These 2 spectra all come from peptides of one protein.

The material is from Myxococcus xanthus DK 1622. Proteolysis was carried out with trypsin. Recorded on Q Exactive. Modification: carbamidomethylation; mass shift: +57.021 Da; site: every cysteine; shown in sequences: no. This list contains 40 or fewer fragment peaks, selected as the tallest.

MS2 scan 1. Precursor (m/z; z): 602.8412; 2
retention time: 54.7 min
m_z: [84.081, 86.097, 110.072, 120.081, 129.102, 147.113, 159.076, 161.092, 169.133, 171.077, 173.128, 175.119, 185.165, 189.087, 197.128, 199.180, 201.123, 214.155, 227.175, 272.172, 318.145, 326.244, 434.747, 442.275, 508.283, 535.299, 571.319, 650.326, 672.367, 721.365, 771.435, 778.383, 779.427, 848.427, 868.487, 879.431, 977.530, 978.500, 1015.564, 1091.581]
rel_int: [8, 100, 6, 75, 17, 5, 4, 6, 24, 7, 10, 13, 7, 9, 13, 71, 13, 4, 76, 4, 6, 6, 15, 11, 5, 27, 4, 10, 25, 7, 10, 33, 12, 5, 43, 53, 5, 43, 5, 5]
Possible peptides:
#1 ILVTGADGFVGR, 0.90
Peak identities:
175.119  y1
535.299  y5
650.326  y6
721.365  y7
778.383  y8
879.431  y9
978.500  y10
1091.581  y11
227.175  b2
326.244  b3
199.180  a2
159.076  TG internal
173.128  VT-CO internal
201.123  VT internal
86.097  imm L/I
120.081  imm F
Another precursor seems to contribute: TSFPVTEGLPR, 2+, precursor 602.32. Ions: b2 189.087, y2 272.172, y4 442.275, y5 571.319, y6 672.367, y7 771.435, y8 868.487

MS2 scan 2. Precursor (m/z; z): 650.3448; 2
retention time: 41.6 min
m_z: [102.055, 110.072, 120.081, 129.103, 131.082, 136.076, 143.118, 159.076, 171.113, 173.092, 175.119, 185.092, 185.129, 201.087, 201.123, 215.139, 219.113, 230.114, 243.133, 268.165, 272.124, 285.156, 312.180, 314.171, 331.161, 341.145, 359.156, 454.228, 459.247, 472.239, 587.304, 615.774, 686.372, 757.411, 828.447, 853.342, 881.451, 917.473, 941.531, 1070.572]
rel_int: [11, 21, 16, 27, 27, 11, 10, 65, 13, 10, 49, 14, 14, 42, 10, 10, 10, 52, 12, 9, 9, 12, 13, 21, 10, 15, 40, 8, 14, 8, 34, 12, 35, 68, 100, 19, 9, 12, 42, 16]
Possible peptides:
#1 SAAELAAVQFHR, 0.99
Peak identities:
175.119  y1
312.180  y2
459.247  y3
587.304  y4
686.372  y5
757.411  y6
828.447  y7
941.531  y8
1070.572  y9
159.076  b2
230.114  b3
359.156  b4
472.239  b5
341.145  b4-H2O
454.228  b5-H2O
131.082  a2
331.161  a4
143.118  AV-CO internal
171.113  AV internal
173.092  AE-CO internal
185.129  LA internal
201.087  AE internal
215.139  EL-CO internal
243.133  EL internal
272.124  AAE internal
314.171  AEL internal
102.055  imm E
110.072  imm H
120.081  imm F

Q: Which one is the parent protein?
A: GDP-4-dehydro-6-deoxy-D-mannose reductase (rmd, Q1D1J5).

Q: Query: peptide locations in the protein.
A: ILVTGADGFVGR (3-14), SAAELAAVQFHR (143-154).

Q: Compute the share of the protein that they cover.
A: 24 of its 308 residues (8%).